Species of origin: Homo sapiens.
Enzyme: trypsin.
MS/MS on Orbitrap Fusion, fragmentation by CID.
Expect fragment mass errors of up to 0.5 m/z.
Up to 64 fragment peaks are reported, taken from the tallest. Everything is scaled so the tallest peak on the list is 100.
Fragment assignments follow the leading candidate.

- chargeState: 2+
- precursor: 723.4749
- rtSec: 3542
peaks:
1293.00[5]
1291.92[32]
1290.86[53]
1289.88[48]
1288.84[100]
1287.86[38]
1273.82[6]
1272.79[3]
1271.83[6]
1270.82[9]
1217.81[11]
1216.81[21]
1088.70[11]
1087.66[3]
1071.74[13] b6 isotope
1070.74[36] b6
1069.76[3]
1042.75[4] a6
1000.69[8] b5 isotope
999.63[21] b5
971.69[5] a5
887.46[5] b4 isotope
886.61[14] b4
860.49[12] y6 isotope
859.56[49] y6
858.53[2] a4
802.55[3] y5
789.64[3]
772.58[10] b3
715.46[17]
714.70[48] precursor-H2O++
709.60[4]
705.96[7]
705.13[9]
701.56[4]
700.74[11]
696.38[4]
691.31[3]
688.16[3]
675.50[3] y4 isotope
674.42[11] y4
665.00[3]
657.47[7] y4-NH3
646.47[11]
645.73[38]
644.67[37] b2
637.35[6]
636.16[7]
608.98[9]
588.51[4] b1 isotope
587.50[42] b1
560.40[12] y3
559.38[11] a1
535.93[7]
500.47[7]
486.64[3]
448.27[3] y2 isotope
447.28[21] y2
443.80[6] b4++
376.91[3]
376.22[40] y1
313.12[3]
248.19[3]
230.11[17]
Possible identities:
  (tmt)-K(tmt)GQNLAK(tmt) (99%)
Formula: C56[13C]12H119N14[15N]3O16; Monoisotopic mass: 1444.9334 Da; Matched intensity: 45%; Bond coverage: 6 of 6